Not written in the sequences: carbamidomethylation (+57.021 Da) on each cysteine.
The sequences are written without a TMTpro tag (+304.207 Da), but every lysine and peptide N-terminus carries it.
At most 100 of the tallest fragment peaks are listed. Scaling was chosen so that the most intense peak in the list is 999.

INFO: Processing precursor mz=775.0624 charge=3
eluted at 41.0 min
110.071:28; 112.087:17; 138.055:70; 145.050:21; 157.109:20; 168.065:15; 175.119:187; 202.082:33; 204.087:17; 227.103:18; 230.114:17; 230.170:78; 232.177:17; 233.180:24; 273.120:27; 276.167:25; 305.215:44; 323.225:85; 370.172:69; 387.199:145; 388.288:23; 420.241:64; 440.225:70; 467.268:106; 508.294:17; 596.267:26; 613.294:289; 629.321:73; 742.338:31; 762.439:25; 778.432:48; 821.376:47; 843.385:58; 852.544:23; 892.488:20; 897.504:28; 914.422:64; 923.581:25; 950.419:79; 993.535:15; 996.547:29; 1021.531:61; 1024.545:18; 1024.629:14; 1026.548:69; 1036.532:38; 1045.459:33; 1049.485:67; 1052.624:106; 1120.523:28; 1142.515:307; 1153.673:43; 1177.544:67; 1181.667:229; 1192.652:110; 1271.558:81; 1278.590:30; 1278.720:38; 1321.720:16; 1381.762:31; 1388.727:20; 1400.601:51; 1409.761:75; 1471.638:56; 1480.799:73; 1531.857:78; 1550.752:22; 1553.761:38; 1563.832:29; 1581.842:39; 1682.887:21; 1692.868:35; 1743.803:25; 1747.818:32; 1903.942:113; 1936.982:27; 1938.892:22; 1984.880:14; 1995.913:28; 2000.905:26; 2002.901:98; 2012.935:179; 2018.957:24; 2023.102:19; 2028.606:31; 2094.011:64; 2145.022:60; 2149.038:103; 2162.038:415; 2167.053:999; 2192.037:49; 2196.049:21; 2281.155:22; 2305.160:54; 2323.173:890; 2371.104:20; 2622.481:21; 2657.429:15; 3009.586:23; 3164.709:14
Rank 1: DKAEEPMATEPEPDR
Match confidence: 99%
Explained intensity: 45%; Protein: Clustered mitochondria protein homolog (Cluh, A0A0U1RRV5); Species: Rattus norvegicus
Annotation:
112.087  R-NH3 immonium
157.109  y1-H2O
175.119  y1
273.120  y2-NH3
305.215  whole tag
370.172  y3-NH3
387.199  y3
420.241  b1
596.267  y5-NH3
613.294  y5
742.338  y6
843.385  y7
852.544  b2
914.422  y8
923.581  b3
1024.629  a4
1045.459  y9
1052.624  b4
1142.515  y10
1153.673  a5
1181.667  b5
1271.558  y11
1278.720  b6
1381.762  a7
1400.601  y12
1409.761  b7
1471.638  y13
1480.799  b8
1563.832  b9-H2O
1581.842  b9
1692.868  b10-H2O
1903.942  y14
1936.982  b12
2323.173  parent

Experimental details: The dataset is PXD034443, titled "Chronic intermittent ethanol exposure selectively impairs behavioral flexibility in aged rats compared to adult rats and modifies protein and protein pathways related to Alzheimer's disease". Sample: Rattus norvegicus. Sample conditions: material: hippocampus; time: young adult (8 weeks old at start); tmt mix: ethanol gavage and water gavage rats; fraction: 11. The enzyme used for digestion was trypsin. The instrument used was Q Exactive HF.